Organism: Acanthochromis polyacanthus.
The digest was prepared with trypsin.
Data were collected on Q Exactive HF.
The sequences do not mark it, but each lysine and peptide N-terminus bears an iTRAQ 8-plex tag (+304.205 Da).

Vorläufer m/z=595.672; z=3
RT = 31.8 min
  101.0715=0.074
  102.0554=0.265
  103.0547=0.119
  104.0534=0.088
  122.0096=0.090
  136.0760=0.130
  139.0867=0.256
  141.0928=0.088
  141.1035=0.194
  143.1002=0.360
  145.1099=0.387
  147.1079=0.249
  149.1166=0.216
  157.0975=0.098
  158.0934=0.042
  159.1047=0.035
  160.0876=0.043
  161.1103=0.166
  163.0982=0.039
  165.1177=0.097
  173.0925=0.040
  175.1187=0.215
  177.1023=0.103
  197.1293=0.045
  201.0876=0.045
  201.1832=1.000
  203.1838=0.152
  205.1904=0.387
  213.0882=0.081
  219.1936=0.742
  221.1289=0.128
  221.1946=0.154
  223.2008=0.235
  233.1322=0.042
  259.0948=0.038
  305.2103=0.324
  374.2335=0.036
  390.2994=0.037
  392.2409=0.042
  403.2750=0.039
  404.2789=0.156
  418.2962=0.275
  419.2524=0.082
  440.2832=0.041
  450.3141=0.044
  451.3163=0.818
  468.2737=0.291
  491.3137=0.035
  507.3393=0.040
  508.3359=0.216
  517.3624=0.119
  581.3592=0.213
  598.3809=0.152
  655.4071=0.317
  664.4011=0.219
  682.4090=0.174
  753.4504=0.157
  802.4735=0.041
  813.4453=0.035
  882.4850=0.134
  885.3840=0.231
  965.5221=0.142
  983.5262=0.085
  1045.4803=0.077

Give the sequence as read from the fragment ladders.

The precursor appears at m/z 595.672 with charge 3+; its neutral mass is 1783.994 Da.

y ladder from the C-terminus, baseline water + proton = 19.018:
y1 451.3163: +432.2985 = K(+304.21)
y2 598.3809: +147.0646 = F
y3 655.4071: +57.0262 = G
y4 802.4735: +147.0664 = F
Going from the last y ion to the whole peptide (MH+): 982.53 = a gap, left open

b series, read from the N-terminus, beginning at a proton (1.007):
b1 468.2737: +467.2664 = Y with the terminal +304.21
b2 581.3592: +113.0855 = L/I
b3 682.4090: +101.0498 = T
b4 753.4504: +71.0414 = A
b5 882.4850: +129.0346 = E
b6 983.5262: +101.0412 = T

The matching sequence is YLTAETFGFK, which has a calculated mass of 1783.997 Da. Telling L from I takes more than these masses.

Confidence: very high
Ion assignments:
imm E	102.0554
imm Y	136.0760
whole tag	305.2103
a1	440.2832
y1	451.3163
b1	468.2737
b2	581.3592
y2	598.3809
y3	655.4071
b3-H2O	664.4011
b3	682.4090
b4	753.4504
y4	802.4735
b5	882.4850
b6-H2O	965.5221
b6	983.5262